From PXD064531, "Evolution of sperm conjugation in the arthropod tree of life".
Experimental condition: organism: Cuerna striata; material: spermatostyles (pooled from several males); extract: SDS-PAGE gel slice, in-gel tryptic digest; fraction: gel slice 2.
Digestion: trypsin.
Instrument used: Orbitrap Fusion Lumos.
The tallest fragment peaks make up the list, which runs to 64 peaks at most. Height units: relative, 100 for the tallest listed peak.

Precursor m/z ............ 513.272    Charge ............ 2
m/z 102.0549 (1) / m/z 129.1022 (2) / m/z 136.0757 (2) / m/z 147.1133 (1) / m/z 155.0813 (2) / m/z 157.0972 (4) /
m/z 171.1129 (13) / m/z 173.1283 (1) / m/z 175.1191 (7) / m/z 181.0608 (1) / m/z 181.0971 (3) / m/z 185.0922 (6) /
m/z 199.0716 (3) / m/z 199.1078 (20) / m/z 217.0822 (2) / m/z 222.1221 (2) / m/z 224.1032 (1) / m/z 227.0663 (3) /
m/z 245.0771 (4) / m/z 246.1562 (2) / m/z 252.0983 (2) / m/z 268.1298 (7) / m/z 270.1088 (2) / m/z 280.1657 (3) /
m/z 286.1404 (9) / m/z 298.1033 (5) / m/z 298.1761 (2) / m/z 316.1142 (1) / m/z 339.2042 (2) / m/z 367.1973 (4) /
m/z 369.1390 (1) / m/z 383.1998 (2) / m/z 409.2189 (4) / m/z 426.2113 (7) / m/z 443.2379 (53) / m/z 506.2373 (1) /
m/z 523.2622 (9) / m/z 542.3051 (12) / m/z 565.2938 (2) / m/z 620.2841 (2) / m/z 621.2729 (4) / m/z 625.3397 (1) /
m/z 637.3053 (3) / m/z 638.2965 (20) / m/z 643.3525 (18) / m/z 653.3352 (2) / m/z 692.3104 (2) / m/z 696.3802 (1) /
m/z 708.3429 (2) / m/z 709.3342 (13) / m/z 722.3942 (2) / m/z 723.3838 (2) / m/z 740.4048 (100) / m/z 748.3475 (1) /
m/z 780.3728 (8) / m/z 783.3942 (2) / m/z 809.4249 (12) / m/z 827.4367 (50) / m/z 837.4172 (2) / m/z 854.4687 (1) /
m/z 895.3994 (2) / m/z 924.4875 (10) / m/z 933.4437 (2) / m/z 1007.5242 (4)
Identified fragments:
mz,ion
155.0813,int. PG
157.0972,int. PS-CO
171.1129,a2
175.1191,y1
181.0971,b2-H2O
185.0922,int. PS
199.1078,b2
268.1298,b3-H2O
280.1657,int. PTV-H2O
286.1404,b3
298.1761,int. PTV
426.2113,y4-NH3
443.2379,y4
542.3051,y5
565.2938,b6-H2O
625.3397,y6-H2O
643.3525,y6
722.3942,y7-H2O
723.3838,y7-NH3
740.4048,y7
809.4249,y8-H2O
827.4367,y8
924.4875,y9
Candidates:
  TPSPTVPGNR	0.99
Modifications: none
Elemental formula: C43H72N14O15
Protein match: Uncharacterized protein (g.29253, A0A1B6FKC2)
Location: 64-73
Neutral mass: 1024.529 Da
Probably mixed in: EDAANNYAR (2+), giving b2 245.0771, y2 246.1562, b3 316.1142, y3 409.2189, y4 523.2622, y5 637.3053, y6 708.3429